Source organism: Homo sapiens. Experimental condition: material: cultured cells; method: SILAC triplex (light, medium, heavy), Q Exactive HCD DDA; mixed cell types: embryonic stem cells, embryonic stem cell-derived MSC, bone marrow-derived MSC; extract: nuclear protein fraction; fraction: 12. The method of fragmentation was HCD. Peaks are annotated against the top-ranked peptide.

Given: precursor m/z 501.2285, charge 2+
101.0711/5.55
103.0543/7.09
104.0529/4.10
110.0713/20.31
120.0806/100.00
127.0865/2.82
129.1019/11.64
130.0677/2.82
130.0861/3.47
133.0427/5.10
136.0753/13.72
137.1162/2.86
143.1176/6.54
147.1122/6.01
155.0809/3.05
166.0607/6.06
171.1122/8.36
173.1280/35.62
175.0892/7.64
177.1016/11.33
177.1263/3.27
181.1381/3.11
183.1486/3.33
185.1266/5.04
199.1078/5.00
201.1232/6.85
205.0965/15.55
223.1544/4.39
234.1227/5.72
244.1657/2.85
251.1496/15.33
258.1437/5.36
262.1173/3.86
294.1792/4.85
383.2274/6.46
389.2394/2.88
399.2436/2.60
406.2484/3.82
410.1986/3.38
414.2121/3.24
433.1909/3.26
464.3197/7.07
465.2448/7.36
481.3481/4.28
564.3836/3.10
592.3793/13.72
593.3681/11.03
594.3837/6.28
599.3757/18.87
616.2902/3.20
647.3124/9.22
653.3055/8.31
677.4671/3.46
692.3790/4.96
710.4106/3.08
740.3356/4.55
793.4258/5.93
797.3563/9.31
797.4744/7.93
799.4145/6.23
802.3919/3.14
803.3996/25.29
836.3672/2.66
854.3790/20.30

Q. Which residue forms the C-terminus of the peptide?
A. Lysine, i.e. K.

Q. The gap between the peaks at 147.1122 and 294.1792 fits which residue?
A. The gap is 147.0670, which matches phenylalanine (F), residue mass 147.0684.

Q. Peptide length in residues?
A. The peptide has 10 residues.

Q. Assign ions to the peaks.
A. y1 +K 147.1122; y2 +F 294.1792; y4 +GN 465.2448; y6 +GM 653.3055; y7 +S 740.3356; y8 +G 797.3563; y9 +G 854.3790; b2 +FG 205.0965; b3 +G 262.1173; y1-H2O 129.1019; y1-NH3 130.0861; y9-H2O 836.3672; a2 177.1016; a3 234.1227; imm. M 104.0529; imm. F 120.0806

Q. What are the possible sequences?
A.
1. FGGSGMGNFK [high, 99%]

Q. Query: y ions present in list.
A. y1, y2, y4, y6, y7, y8 and y9.

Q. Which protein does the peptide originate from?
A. DnaJ homolog subfamily B member 6 (DNAJB6, O75190), residues 180 to 189.

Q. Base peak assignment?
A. mz=120.0806; ion=imm. F; description=the immonium ion of phenylalanine

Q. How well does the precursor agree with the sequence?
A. The deviation from the calculated m/z of 501.2291 is -1.2 ppm.